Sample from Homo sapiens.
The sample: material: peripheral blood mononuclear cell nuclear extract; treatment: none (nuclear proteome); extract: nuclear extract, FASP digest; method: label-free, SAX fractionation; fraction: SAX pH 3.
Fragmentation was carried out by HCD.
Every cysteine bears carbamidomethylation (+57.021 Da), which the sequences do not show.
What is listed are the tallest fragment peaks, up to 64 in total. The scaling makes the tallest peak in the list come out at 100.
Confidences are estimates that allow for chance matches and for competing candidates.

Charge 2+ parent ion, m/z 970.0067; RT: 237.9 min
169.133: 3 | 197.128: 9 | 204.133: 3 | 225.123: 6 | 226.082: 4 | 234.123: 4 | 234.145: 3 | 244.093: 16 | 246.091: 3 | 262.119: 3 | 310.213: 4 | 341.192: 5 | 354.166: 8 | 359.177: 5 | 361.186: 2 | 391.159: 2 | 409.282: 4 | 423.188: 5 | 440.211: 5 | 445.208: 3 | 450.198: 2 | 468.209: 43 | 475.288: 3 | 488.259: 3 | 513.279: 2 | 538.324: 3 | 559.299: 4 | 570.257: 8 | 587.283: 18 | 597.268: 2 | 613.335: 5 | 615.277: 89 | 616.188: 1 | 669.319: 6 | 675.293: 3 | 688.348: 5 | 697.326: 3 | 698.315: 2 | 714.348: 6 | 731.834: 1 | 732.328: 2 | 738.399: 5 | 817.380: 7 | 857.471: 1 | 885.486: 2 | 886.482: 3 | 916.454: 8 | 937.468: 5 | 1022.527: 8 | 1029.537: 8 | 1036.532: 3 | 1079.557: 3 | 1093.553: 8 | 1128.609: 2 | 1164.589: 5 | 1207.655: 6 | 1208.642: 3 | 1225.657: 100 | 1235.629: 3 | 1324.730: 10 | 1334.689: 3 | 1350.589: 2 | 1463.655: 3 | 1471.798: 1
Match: (-17.03)-QIENFVPVLVEEAFHGK
ID confidence: firm
Mods: cyclisation to pyroglutamate on the N-terminus | Protein: Protein flightless-1 homolog (FLII, Q13045) | Location: 505-521 | Measured neutral mass: 1937.999 Da
Fragment annotation: {"a2": 197.128, "y2": 204.133, "b2": 225.123, "int EN-H2O": 226.082, "int NF-CO": 234.123, "int EN": 244.093, "int NF": 262.119, "int PVL": 310.213, "y3": 341.192, "b3": 354.166, "int NFV": 361.186, "int ENF": 391.159, "int VPVL": 409.282, "a4": 440.211, "b4-H2O": 450.198, "b4": 468.209, "y4": 488.259, "int PVLVE": 538.324, "y5": 559.299, "a5": 587.283, "b5-H2O": 597.268, "y11 2+": 613.335, "b5": 615.277, "y6": 688.348, "b6-NH3": 697.326, "b6": 714.348, "y7": 817.380, "y8": 916.454, "y9": 1029.537, "y10": 1128.609, "y11-H2O": 1207.655, "y11-NH3": 1208.642, "y11": 1225.657, "y12": 1324.730, "y13": 1471.798}